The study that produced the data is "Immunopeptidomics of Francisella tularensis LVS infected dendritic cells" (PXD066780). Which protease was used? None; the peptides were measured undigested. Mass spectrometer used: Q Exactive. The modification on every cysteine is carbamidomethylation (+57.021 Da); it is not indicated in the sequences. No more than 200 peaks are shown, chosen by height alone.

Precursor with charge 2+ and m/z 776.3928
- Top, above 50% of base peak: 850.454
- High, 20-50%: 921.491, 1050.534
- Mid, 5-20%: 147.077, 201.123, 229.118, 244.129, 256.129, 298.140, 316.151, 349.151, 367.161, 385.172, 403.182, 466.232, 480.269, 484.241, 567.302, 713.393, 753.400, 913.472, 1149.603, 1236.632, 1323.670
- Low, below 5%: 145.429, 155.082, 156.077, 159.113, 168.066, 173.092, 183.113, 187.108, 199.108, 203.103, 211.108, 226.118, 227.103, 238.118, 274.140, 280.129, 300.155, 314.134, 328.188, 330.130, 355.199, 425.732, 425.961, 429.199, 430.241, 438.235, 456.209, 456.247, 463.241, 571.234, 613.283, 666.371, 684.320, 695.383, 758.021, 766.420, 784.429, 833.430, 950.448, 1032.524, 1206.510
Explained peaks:
850.454: y8
1050.534: y10
921.491: y9
385.172: b4-H2O
201.123: a2
567.302: y5
1323.670: y13
480.269: y4
229.118: b2
484.241: b5-H2O
298.140: b3-H2O
403.182: b4
1149.603: y11
256.129: internal-APS
753.400: y7
1236.632: y12
316.151: b3
613.283: b6-H2O
211.108: b2-H2O
187.108: internal-VS
300.155: internal-VEA
425.732: y8++
463.241: y4-NH3
156.077: y1
833.430: y8-NH3
1032.524: y10-H2O
666.371: y6
684.320: b7-H2O
355.199: internal-APSV
159.113: internal-VS-CO
238.118: internal-APS-H2O
274.140: internal-VSS
Peptide: EVSSVEAPSVSPARH [0.99]
Calculated mass: 1550.7689 Da; Precursor mass error: +1.4 ppm; Explained intensity: 77%; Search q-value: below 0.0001; Order not fixed by the main ion series: E1-V2, P12-R14